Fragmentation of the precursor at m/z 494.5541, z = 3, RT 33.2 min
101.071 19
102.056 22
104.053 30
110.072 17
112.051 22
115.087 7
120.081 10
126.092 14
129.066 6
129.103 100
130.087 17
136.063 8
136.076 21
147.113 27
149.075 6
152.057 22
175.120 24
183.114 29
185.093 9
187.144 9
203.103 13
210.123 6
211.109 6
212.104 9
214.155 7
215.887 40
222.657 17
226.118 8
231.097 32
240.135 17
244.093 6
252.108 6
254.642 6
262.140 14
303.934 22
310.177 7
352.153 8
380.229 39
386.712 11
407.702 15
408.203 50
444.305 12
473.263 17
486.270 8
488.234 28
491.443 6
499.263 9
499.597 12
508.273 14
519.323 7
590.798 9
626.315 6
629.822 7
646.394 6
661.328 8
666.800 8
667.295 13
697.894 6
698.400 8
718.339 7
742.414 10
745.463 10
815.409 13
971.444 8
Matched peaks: 147.113 = y1 | 310.177 = y2 | 508.273 = y4 | 254.642 = y4(2+) | 971.444 = y8 | 129.103 = y1-H2O | 130.087 = y1-NH3 | 666.800 = y11-H2O(2+) | 667.295 = y11-NH3(2+) | 101.071 = Imm-Q | 102.056 = Imm-E | 104.053 = Imm-M | 110.072 = Imm-H | 136.076 = Imm-Y
Candidate sequences:
- MQNHGYENPTYK (90%)
PTMs: none; Intensity explained: 31%

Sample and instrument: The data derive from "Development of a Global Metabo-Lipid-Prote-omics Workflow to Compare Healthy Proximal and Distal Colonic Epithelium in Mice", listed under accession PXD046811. The sample material stems from Mus musculus. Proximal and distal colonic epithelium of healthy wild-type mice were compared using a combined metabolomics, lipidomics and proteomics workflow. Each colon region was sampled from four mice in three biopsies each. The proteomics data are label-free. Recorded for this sample: genotype: wild type; health: healthy. Digestion protease: trypsin. The spectra come from Q Exactive HF-X, and fragmentation was by HCD.